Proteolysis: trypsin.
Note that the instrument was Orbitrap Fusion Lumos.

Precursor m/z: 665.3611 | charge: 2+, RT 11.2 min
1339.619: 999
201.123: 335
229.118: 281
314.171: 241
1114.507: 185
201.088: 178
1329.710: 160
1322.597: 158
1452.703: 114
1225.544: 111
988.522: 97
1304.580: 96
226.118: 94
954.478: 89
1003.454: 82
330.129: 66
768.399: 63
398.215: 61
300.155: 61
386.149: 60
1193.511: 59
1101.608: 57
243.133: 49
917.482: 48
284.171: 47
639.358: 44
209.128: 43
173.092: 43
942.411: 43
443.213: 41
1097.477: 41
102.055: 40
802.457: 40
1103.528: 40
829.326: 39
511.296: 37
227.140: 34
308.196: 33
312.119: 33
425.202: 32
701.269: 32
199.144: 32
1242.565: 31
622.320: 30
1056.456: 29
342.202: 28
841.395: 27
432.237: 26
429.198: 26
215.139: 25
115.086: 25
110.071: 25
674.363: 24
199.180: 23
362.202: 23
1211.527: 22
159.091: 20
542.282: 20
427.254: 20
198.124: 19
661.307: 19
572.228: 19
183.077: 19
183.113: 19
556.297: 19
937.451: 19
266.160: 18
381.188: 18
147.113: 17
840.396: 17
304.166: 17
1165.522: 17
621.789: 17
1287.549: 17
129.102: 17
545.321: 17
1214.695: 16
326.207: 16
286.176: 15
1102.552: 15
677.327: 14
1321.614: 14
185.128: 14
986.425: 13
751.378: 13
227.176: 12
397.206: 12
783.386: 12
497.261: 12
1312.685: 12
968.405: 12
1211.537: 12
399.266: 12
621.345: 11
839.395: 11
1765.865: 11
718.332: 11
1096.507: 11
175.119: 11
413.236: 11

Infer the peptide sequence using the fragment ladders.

Given a precursor m/z of 665.3611 and a charge of 2+, the neutral mass equals 1328.708 Da.

y ladder as read from the C-terminus, with water plus a proton (19.018) as the base:
y1 175.119: +156.101 = R
y3 432.237: +257.118 = a gap that may be A + W, or E + K, or E + Q (this step gives no order)
y4 545.321: +113.084 = L/I
y5 674.363: +129.042 = E
y6 802.457: +128.094 = K
y7 917.482: +115.025 = D
y8 988.522: +71.040 = A
y9 1101.608: +113.086 = L/I
y10 1214.695: +113.087 = L/I
MH+ minus the last y ion: 115.02 = D

b series, read from the N-terminus, starting from a proton (1.007):
b2 229.118: +228.111 = a gap that may be D + L/I, or E + V, or M + P (this step gives no order)
b3 342.202: +113.084 = L/I
b4 413.236: +71.034 = A

Putting the steps together: DLLADKEL[gap 257.118]R. This is not a full sequence. Leu and Ile weigh the same, so both are written L.

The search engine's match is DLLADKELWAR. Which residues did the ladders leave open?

- WA: calculated 257.116, observed 257.118
Whole peptide: calculated 1328.709 Da, measured 1328.708.

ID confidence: almost certain
Explained peaks: immonium E = 102.055; immonium W = 159.091; y1 = 175.119; a2 = 201.123; b2 = 229.118; b3 = 342.202; b4 = 413.236; y3 = 432.237; y4 = 545.321; y5 = 674.363; y6 = 802.457; y7 = 917.482; y8 = 988.522; y9 = 1101.608; y10 = 1214.695; p = 1329.710